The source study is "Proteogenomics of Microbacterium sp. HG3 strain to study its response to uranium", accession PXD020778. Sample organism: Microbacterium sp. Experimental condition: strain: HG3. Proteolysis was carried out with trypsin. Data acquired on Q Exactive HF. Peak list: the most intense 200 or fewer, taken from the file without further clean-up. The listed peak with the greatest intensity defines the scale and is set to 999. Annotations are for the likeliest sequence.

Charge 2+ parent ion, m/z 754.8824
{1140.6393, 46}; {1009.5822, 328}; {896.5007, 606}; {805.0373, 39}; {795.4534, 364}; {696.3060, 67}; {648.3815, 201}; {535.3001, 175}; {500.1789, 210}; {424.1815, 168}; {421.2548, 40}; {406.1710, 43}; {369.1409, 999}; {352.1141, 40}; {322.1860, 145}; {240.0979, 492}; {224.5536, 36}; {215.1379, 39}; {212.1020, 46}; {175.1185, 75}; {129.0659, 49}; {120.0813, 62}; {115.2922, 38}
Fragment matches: 175.1185 is y1; 322.1860 is y2; 421.2548 is y3; 535.3001 is y4; 648.3815 is y5; 795.4534 is y6; 896.5007 is y7; 1009.5822 is y8; 1140.6393 is y9; 240.0979 is b2; 369.1409 is b3; 500.1789 is b4; 352.1141 is b3-17; 696.3060 is b6-18; 212.1020 is a2; 215.1379 is LT internal; 120.0813 is F immonium
Sequence: [Gln->pyro-Glu]-QQEMLTFLNVFR
Confidence: secure, 99%
PTMs: cyclisation to pyroglutamate on the N-terminus
Calculated monoisotopic mass: 1507.7493 Da
Precursor neutral mass: 1507.750 Da
Residues the ladder does not order: Q1-Q2